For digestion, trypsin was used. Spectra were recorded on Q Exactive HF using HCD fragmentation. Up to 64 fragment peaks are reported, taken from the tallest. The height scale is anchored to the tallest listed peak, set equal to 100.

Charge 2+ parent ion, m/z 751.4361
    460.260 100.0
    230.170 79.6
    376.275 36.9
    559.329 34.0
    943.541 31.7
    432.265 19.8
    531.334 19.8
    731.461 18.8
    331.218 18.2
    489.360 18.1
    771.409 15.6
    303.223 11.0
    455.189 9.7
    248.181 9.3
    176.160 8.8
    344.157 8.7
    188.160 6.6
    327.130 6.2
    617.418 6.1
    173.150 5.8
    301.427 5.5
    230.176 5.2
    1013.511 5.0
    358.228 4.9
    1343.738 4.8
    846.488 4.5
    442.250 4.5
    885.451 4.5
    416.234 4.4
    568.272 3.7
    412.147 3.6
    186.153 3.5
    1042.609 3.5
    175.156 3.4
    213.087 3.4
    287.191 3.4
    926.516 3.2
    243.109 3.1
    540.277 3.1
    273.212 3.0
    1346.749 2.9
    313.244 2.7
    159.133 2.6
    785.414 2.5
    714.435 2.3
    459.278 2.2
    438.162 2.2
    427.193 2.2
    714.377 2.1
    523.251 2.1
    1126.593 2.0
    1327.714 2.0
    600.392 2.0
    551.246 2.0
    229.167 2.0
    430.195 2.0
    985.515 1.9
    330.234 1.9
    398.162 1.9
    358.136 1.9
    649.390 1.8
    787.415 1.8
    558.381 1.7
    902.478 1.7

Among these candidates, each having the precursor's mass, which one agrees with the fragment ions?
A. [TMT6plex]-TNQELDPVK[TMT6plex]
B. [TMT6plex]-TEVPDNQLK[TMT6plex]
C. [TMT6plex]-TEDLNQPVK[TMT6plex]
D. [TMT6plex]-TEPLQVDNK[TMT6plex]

Option: B; peptide: [TMT6plex]-TEVPDNQLK[TMT6plex].

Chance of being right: 99%
Ion assignments: 460.260 is b2, 230.170 is whole tag, 376.275 is y1, 559.329 is b3, 943.541 is y6, 432.265 is a2, 531.334 is a3, 731.461 is y4, 331.218 is b1, 489.360 is y2, 771.409 is b5, 303.223 is a1, 455.189 is internal PDNQ, 327.130 is internal PDN, 617.418 is y3, 1013.511 is b7, 846.488 is y5, 442.250 is b2-H2O, 885.451 is b6, 568.272 is internal PDNQL, 1042.609 is y7, 213.087 is internal PD, 926.516 is y6-NH3, 243.109 is internal NQ, 714.435 is y4-NH3, 1126.593 is b8, 600.392 is y3-NH3, 985.515 is a7, 358.136 is internal DNQ